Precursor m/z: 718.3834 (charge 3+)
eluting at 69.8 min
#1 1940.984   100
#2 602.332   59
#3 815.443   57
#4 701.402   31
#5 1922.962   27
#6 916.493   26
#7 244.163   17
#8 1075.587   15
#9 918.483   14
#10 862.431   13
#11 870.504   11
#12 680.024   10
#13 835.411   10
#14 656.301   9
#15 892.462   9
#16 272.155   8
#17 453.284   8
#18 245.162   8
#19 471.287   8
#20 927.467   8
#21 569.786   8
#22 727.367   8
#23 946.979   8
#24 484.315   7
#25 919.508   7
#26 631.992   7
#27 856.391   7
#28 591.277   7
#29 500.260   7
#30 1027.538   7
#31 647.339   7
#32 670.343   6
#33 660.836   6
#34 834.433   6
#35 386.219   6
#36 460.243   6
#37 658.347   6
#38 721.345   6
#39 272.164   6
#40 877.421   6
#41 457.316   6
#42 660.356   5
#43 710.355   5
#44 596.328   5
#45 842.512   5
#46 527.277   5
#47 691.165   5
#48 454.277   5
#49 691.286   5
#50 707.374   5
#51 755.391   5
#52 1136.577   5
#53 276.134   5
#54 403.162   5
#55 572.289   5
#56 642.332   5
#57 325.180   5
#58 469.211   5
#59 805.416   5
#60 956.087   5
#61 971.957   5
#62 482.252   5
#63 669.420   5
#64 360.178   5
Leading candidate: VISALKEEFGYTNVMQVPK
Estimated probability: 0.99
Lower-ranked matches: none close
PTMs: none; Chemical formula: C98H157N23O29S; Calculated monoisotopic mass: 2152.1238 Da; Matched intensity: 60%; From protein: Large ribosomal subunit protein uL5 (rplE, A5FMY8); Position in protein: 15-33; Protein's organism: Flavobacterium johnsoniae; Order not shown by the fragments: A4-L5, K6-E8, G10-Y11, Q16-V17, P18-K19
Annotation: y(2) = 244.163, y(4) = 471.287, y(5) = 602.332, y(6) = 701.402, y(7) = 815.443, y(8) = 916.493, y(10) = 1136.577, y(11)^2 = 642.332, y(14)^2 = 835.411, y(16)^2 = 927.467, y(17) = 1940.984, y(18)^2 = 1027.538, b(5) = 484.315, b(8) = 870.504, y(4)-18 = 453.284, y(16)-18^2 = 918.483, y(17)-18 = 1922.962, b(12)-18^2 = 660.836, b(17)-17^2 = 946.979, internal FGYT = 469.211

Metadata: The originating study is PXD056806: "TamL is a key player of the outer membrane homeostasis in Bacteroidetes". Organism of origin: Flavobacterium johnsoniae. The sample: medium: CYE medium. Digestion enzyme: trypsin. Acquisition instrument: timsTOF Pro.